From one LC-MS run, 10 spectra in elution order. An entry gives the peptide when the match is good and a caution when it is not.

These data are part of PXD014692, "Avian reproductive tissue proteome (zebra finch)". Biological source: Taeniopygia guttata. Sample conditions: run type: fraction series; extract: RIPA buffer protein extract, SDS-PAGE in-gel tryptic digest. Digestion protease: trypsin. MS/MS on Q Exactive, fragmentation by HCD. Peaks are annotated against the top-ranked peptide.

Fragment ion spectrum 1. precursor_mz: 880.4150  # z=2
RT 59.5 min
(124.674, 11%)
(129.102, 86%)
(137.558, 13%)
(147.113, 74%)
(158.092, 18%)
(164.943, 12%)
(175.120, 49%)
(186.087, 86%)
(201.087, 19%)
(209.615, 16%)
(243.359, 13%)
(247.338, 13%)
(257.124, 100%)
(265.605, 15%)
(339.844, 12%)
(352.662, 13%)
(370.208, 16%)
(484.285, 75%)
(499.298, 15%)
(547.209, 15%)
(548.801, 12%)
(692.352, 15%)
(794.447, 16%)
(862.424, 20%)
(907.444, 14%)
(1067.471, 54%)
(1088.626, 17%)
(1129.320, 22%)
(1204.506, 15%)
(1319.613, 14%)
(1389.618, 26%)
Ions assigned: y_1 at 175.12, y_4 at 499.30, y_7 at 907.44, y_8 at 1067.47, y_11 at 1389.62, b_2 at 186.09, b_3 at 257.12, b_4 at 370.21, b_7 at 692.35, a_2 at 158.09
What it could be:
- NAAIANHC(+57.02)FTC(+57.02)PINR as its M+1 isotope	very high

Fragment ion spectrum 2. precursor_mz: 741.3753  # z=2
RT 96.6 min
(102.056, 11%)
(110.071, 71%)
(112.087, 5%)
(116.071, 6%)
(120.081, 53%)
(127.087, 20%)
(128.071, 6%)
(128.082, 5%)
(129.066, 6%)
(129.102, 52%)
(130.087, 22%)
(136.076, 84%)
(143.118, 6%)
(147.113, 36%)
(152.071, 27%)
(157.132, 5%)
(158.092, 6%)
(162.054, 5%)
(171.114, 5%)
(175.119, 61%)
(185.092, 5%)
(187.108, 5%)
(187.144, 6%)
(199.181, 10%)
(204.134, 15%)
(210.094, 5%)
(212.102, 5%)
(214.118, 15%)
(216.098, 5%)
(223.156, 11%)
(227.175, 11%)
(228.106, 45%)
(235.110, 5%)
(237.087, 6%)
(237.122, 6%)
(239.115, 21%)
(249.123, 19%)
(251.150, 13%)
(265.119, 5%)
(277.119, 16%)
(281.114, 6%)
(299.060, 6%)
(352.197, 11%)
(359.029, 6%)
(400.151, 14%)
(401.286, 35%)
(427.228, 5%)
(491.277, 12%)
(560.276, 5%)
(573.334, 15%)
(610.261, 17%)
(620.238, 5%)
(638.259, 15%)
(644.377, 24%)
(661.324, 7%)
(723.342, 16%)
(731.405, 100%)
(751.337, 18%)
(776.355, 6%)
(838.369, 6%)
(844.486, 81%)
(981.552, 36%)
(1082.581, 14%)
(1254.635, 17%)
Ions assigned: no ion series assigned
What it could be: unknown

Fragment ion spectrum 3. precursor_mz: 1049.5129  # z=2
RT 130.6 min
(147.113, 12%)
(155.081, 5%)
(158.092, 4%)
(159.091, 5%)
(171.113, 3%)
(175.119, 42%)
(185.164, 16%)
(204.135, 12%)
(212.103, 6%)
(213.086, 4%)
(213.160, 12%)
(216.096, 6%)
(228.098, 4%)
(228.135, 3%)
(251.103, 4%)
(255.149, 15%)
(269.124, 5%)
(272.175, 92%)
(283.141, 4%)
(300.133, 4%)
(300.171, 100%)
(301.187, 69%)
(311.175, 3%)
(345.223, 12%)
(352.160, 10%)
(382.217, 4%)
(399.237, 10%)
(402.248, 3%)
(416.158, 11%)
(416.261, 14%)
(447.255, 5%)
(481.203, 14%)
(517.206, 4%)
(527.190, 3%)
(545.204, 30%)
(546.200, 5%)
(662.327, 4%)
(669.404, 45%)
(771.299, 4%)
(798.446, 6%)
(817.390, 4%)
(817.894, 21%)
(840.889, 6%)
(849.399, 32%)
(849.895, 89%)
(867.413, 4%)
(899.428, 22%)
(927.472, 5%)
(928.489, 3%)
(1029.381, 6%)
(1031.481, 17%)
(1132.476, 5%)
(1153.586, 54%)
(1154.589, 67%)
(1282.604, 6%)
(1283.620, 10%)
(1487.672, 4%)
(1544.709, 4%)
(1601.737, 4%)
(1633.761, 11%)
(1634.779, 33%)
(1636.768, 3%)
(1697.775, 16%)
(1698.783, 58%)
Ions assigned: y_1 at 175.12, y_3 at 345.22, y_4 at 416.26, y_7 at 669.40, y_8 at 798.45, y_11 at 1153.59, y_17 at 1697.78, y_17++ at 849.40, b_2 at 300.17, b_3 at 399.24, y_1-NH3 at 158.09, y_17-CH4SO++ at 817.39, y_17-NH3++ at 840.89, a_2 at 272.18, internal-PG at 155.08, internal-VA at 171.11, internal-IV-CO at 185.16, internal-PGG at 212.10, internal-IV at 213.16, internal-GVA at 228.14, internal-PGGG at 269.12, internal-PGGGM(+15.99) at 416.16, internal-PGGGM(+15.99)E at 545.20, W immonium at 159.09, y_17-CH4SO++ isotope at 817.89, y_17++ isotope at 849.90, y_11 isotope at 1154.59, y_17 isotope at 1698.78
What it could be:
- WIVPGGGM(+15.99)EPEEEPGVAAVR as its M+2 isotope	high
- WIVP(+15.99)GGGMEPEEEPGVAAVR as its M+2 isotope	very low
The doubt is over which residue is modified.

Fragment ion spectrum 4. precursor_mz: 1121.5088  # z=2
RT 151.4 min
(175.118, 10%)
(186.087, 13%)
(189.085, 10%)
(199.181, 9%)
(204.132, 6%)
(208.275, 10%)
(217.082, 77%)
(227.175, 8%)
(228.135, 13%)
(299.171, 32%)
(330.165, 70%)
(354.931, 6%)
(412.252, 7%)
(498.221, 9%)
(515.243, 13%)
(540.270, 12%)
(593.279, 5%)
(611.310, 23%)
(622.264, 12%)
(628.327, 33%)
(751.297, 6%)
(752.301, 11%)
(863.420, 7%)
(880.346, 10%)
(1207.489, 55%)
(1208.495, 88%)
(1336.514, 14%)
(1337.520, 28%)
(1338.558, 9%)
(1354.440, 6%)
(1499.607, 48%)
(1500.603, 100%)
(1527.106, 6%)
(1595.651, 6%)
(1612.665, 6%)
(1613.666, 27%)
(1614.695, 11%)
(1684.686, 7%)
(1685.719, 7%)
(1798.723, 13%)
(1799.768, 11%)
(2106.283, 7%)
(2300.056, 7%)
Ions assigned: y_4 at 622.26, y_5 at 751.30, y_6 at 880.35, y_9 at 1207.49, y_10 at 1336.51, y_11 at 1499.61, y_12 at 1612.67, b_2 at 217.08, b_3 at 330.17, b_6 at 628.33, y_12-NH3 at 1595.65, b_5-NH3 at 540.27, b_6-NH3 at 611.31, a_2 at 189.09, internal-NA at 186.09, internal-II-CO at 199.18, internal-II at 227.18, internal-IN at 228.14, internal-INA at 299.17, internal-IINA at 412.25, y_5 isotope at 752.30, y_9 isotope at 1208.50, y_10 isotope at 1337.52, y_11 isotope at 1500.60, y_12 isotope at 1613.67
What it could be:
- SEIINAIYEPTEEEC(+57.02)EWK as its M+2 isotope	very high

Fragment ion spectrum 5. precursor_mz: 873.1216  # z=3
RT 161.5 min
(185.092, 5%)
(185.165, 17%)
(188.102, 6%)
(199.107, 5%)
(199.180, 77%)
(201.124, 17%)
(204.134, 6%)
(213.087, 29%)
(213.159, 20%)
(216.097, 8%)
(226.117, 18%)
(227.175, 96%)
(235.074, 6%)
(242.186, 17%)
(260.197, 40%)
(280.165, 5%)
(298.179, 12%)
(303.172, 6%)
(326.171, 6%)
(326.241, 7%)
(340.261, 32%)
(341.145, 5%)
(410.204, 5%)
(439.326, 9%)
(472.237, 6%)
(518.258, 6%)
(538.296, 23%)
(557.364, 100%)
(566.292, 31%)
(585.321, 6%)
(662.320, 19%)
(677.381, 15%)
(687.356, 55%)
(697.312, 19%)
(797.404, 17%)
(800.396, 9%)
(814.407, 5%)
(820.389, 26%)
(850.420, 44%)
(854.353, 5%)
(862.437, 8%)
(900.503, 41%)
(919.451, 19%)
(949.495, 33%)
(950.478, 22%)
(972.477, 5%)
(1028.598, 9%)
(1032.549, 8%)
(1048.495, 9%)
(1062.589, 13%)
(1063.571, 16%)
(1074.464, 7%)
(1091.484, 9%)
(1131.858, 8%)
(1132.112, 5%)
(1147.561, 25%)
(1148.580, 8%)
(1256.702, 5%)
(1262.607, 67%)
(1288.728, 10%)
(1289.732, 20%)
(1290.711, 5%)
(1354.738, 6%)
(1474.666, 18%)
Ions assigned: y_2 at 260.20, y_5 at 557.36, y_8 at 900.50, y_9 at 1028.60, y_11 at 1256.70, y_12++ at 677.38, b_2 at 201.12, b_5 at 566.29, b_8 at 862.44, b_9 at 919.45, b_10 at 1032.55, b_11 at 1147.56, b_12 at 1262.61, b_14 at 1474.67, b_18++ at 972.48, y_2-H2O at 242.19, a_5 at 538.30, internal-PDL at 326.17, internal-DLKD at 472.24
What it could be:
- SLLDHPQAGLDDPDLKDIDPTVLK as its M+2 isotope	very high

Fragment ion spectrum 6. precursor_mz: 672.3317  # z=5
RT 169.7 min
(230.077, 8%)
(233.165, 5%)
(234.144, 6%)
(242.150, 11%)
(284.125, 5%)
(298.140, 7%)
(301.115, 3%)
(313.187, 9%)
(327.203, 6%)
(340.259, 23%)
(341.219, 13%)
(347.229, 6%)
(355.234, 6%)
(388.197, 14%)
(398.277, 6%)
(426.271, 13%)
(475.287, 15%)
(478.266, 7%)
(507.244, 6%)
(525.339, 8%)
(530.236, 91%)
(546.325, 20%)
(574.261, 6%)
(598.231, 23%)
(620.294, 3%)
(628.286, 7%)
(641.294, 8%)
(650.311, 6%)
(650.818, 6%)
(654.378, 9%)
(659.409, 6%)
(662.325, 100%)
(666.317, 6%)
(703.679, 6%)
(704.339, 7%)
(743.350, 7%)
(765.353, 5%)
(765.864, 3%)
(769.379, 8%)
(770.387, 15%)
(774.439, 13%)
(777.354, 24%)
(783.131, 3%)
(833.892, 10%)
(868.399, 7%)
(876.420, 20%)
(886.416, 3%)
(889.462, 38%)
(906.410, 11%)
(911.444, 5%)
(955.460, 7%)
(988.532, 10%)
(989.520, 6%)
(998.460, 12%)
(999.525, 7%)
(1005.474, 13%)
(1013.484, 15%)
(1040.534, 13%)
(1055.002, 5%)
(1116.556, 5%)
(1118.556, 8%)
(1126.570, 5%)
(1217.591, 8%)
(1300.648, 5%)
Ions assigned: y_5 at 662.33, y_6 at 777.35, y_7 at 876.42, y_8 at 1013.48, y_8++ at 507.24, y_9 at 1126.57, y_12++ at 765.35, y_13++ at 833.89, y_16++ at 998.46, y_17++ at 1055.00, y_17+++ at 703.68
What it could be:
- NLDSIKNTFSQLSELHC(+57.02)DKLHVDPENFR as its M+1 isotope	moderate
- NLDSIKN(+0.98)TFSQLSELHC(+57.02)DKLHVDPENFR	very low

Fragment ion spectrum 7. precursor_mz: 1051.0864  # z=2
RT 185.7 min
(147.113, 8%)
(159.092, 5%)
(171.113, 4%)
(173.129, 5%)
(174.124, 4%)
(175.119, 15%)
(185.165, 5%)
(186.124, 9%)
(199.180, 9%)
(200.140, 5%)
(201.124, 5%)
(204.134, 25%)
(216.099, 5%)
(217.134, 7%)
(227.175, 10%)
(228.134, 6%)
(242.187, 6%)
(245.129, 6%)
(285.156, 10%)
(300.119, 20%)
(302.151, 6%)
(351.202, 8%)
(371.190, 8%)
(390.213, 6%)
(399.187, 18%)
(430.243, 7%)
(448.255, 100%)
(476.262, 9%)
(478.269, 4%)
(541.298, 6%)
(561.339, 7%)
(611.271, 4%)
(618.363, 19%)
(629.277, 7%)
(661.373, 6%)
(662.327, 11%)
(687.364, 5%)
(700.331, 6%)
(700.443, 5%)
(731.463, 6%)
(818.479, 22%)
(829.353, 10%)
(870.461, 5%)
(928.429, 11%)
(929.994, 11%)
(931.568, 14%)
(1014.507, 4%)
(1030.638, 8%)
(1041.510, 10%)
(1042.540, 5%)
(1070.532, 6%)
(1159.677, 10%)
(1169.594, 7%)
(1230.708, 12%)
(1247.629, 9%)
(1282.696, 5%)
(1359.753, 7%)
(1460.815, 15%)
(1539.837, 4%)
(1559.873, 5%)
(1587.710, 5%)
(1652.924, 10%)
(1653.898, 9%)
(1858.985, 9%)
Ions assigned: y_1 at 147.11, y_2 at 204.13, y_3 at 351.20, y_4 at 448.26, y_5 at 561.34, y_6 at 618.36, y_8 at 818.48, y_9 at 931.57, y_10 at 1030.64, y_11 at 1159.68, y_12 at 1230.71, y_13 at 1359.75, y_14 at 1460.82, y_15 at 1559.87, y_18 at 1858.99, y_18++ at 929.99, b_2 at 242.19, b_5 at 541.30, b_8 at 870.46, b_10 at 1070.53, b_11 at 1169.59, b_12 at 1282.70, b_15 at 1539.84, b_16 at 1652.92, y_2-H2O at 186.12, y_4-H2O at 430.24, a_10 at 1042.54, internal-LG at 171.11, internal-VT-CO at 173.13, internal-VT at 201.12, internal-PF-CO at 217.13, internal-PF at 245.13, internal-PSD at 300.12, internal-PFG at 302.15, internal-PSDV at 399.19, internal-PSDVTE at 629.28
What it could be:
- KLPSDVTEAEVISLGLPFGK as its M+1 isotope	very high

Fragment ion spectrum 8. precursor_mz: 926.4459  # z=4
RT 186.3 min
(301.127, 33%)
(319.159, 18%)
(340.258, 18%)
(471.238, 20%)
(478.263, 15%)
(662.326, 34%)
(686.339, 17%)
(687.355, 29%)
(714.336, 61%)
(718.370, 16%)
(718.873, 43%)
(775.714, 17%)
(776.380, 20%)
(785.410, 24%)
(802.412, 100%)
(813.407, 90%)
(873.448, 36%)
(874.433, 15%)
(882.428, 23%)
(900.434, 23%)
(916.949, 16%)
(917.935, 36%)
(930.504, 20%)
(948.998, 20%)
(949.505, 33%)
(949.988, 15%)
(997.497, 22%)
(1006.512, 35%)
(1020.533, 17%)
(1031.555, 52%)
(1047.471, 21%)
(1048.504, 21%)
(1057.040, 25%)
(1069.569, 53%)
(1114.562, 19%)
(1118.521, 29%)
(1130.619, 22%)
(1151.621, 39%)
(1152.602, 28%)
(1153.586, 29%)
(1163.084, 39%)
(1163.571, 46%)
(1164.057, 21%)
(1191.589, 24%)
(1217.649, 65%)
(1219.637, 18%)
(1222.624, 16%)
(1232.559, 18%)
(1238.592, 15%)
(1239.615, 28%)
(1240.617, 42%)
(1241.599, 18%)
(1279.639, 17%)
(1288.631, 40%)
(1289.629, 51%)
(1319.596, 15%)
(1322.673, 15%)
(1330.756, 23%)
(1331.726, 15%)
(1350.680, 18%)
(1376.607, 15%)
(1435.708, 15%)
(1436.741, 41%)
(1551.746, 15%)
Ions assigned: y_3 at 319.16, y_7 at 802.41, y_8 at 930.50, y_9 at 1031.56, y_10 at 1130.62, y_11 at 1217.65, y_12 at 1330.76, y_17++ at 949.00, y_18++ at 1006.51, y_19++ at 1057.04, y_20++ at 1114.56, y_21++ at 1163.08, y_21+++ at 775.71, y_22++ at 1191.59, b_2 at 301.13, b_4 at 471.24, b_6 at 714.34, b_7 at 813.41, b_8 at 900.43, b_9 at 1047.47, b_10 at 1118.52, b_11 at 1232.56, b_12 at 1319.60, b_13 at 1376.61, y_6-H2O at 687.36, y_18-H2O++ at 997.50, y_19-NH3++ at 1048.50, b_8-H2O at 882.43, a_6 at 686.34, a_7 at 785.41, y_17++ isotope at 949.51
What it could be:
- HYGIGWVSM(+15.99)ANSGPDTN(+0.98)GSQFFISVTKPSWLDGK as its M+2 isotope	high

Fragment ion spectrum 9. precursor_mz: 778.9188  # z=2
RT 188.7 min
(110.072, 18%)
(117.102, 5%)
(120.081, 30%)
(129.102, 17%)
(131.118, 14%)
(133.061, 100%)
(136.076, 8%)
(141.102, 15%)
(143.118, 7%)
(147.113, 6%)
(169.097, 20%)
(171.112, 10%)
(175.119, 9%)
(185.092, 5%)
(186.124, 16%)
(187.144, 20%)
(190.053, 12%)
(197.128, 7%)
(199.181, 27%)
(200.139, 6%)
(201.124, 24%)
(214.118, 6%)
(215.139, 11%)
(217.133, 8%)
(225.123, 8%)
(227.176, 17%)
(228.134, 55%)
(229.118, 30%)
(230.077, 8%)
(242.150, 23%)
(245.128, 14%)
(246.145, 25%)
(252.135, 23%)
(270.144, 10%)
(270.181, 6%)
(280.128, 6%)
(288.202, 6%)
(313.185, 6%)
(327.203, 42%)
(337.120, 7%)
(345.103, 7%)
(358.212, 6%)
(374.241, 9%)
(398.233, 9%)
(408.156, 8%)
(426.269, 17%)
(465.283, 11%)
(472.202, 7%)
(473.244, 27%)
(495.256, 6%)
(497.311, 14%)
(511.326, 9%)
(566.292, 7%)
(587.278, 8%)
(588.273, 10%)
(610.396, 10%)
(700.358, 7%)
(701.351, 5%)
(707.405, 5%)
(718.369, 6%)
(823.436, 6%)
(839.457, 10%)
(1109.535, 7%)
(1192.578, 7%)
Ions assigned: y_1 at 133.06, y_2 at 246.15, y_6 at 718.37, b_2 at 228.13, b_3 at 327.20, b_4 at 426.27, b_5 at 497.31, b_6 at 610.40, b_8 at 839.46, y_2-NH3 at 229.12, y_6-H2O at 700.36, y_6-NH3 at 701.35, b_7-NH3 at 707.41, a_2 at 200.14, internal-VA-CO at 143.12, internal-VA at 171.11, internal-PF-CO at 217.13, internal-ND at 230.08, internal-PF at 245.13, internal-VVA at 270.18, internal-PFI at 358.21, F immonium at 120.08
What it could be:
- VQVVAINDPFIDLN	very high

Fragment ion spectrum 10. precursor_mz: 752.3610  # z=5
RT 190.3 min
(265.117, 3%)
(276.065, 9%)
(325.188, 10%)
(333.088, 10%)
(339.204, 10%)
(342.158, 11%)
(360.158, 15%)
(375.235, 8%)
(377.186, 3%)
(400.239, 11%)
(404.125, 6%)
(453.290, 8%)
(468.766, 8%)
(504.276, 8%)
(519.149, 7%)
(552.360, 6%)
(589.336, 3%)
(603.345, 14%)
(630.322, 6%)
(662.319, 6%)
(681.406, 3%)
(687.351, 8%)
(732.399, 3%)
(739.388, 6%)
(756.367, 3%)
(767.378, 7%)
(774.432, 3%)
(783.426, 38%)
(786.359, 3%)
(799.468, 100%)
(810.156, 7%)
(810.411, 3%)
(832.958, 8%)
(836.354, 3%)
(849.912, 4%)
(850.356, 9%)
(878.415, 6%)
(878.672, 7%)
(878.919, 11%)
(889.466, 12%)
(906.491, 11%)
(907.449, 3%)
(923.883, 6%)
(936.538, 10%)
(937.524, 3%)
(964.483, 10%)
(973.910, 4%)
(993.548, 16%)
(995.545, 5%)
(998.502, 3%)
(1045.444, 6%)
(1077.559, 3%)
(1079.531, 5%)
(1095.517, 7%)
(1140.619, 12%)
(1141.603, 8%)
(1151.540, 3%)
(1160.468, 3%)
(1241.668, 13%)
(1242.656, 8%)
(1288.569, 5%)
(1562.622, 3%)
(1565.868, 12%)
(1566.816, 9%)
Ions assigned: y_3 at 375.24, y_4 at 504.28, y_5 at 603.35, y_7 at 799.47, y_7++ at 400.24, y_8 at 936.54, y_8++ at 468.77, y_9 at 993.55, y_10 at 1140.62, y_11 at 1241.67, y_14 at 1565.87, y_14++ at 783.43, y_15++ at 832.96, y_16++ at 906.49, b_3 at 360.16, y_14-H2O++ at 774.43, internal-DC(+57.02) at 276.07, internal-PNI at 325.19, internal-DC(+57.02)G at 333.09, internal-GHF at 342.16, internal-DC(+57.02)GA at 404.13, internal-PNITFG at 630.32
What it could be:
- MLDC(+57.02)GADYLHLDVMDGHFVPNITFGHPVVESLR as its M+3 isotope	high